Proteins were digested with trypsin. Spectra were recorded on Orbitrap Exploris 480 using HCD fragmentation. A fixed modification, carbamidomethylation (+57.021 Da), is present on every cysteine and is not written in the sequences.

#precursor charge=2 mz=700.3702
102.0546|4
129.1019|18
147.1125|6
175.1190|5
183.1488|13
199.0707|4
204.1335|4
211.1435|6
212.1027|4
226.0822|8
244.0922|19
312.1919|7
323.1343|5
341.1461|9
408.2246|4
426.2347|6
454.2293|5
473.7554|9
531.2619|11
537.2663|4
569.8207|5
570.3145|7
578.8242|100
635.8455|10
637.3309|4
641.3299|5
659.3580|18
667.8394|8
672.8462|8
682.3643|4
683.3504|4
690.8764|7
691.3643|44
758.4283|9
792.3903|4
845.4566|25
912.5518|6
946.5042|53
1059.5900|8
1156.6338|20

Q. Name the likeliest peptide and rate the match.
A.
  ENPITSVKNQNR: firm

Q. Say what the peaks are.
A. 102.0546 -> a1 | 175.1190 -> y1 | 183.1488 -> internal-PI-CO | 211.1435 -> internal-PI | 212.1027 -> internal-NP | 226.0822 -> b2-H2O | 244.0922 -> b2 | 312.1919 -> internal-PIT | 323.1343 -> b3-H2O | 341.1461 -> b3 | 426.2347 -> b8-H2O++ | 454.2293 -> b4 | 473.7554 -> y8++ | 531.2619 -> y4 | 537.2663 -> b5-H2O | 569.8207 -> y10-H2O++ | 570.3145 -> y10-NH3++ | 578.8242 -> y10++ | 635.8455 -> y11++ | 659.3580 -> y5 | 691.3643 -> p-H2O++ | 758.4283 -> y6 | 845.4566 -> y7 | 946.5042 -> y8 | 1059.5900 -> y9 | 1156.6338 -> y10

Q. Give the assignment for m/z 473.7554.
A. That's y8++ at m/z 473.7554, in other words the last 8 residues (TSVKNQNR), charge 2+.